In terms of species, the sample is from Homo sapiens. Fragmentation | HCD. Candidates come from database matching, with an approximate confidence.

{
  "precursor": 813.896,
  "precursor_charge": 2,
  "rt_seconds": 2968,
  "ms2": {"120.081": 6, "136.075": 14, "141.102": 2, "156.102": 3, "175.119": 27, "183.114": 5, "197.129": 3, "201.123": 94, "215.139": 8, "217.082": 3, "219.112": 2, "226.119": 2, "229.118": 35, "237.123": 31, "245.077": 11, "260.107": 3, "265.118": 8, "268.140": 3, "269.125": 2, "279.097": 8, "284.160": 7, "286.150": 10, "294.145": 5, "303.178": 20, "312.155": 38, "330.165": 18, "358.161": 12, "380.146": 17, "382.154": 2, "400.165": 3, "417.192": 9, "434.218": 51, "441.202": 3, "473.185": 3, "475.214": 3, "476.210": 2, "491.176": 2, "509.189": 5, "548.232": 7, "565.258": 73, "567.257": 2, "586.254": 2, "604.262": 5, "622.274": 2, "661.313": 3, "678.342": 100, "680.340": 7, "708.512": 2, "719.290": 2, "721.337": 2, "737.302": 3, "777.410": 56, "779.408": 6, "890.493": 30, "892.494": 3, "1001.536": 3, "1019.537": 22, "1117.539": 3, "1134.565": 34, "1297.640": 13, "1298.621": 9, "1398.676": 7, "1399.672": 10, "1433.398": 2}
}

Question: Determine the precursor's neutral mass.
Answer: 1625.777 Da; that is (m/z − 1.00728) times 2.

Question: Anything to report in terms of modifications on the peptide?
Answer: No, there is none to report.

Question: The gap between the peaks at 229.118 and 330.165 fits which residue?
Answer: Observed difference: 101.047. Matching residue: threonine (T). Residue mass: 101.048.

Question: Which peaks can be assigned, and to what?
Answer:
immonium Y 136.08
y1 175.12
IT-H2O internal 197.13
a2 201.12
IT internal 215.14
DE-CO internal 217.08
b2 229.12
TY-CO internal 237.12
DE internal 245.08
MQ internal 260.11
TY internal 265.12
YD internal 279.10
y2-NH3 286.15
y2 303.18
b3-H2O 312.16
b3 330.17
DEL internal 358.16
TYD internal 380.15
y3-NH3 417.19
y3 434.22
b4-H2O 475.21
TYDE internal 509.19
y4-NH3 548.23
y4 565.26
y5-NH3 661.31
y5 678.34
b6-H2O 719.29
b6 737.30
y6 777.41
y7 890.49
y8 1019.54
y9-NH3 1117.54
y9 1134.57
y11 1398.68
y11 iso1 1399.67

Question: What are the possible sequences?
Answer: DITYDELVLMMQR (almost certain)

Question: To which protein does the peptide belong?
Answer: Protein TFG (TFG, Q92734), residues 30 to 42.

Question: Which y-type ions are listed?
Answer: y1, y2, y3, y4, y5, y6, y7, y8, y9 and y11.

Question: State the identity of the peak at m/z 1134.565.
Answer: That's y9 at m/z 1134.565, in other words the last 9 residues (DELVLMMQR), charge 1+.